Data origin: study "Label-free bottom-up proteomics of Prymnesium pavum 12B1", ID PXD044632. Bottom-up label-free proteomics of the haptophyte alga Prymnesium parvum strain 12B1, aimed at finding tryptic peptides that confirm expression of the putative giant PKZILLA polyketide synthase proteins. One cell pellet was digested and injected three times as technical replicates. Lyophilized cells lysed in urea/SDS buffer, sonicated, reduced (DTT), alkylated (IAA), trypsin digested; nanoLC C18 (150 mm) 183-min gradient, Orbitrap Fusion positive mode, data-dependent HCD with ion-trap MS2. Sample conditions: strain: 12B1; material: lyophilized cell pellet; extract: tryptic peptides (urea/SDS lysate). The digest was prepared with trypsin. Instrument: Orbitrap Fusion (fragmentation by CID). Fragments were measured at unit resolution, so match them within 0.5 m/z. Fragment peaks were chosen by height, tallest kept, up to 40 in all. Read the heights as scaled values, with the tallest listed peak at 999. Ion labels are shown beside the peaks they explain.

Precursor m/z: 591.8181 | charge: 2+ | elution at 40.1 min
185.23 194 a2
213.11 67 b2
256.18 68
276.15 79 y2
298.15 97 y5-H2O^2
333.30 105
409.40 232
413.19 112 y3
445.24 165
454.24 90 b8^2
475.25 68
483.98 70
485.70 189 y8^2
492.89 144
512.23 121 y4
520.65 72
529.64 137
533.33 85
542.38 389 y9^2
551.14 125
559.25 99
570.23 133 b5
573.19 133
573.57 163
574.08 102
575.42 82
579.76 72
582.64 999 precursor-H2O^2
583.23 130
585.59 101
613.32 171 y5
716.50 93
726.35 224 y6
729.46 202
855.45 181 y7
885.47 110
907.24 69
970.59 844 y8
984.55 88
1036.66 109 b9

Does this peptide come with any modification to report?
The answer is no.

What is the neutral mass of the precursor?
1181.622 Da, the result of (m/z minus 1.00728) times 2.

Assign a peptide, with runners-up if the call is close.
1) VIDELTVHEK (99%)

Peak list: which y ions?
y2, y3, y4, y5, y6, y7, y8 and y9.

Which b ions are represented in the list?
b2, b5, b8 and b9.

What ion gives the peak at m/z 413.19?
Ion y3 is the peak at m/z 413.19: the last 3 residues (HEK), charge 1+.

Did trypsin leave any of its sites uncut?
No missed sites.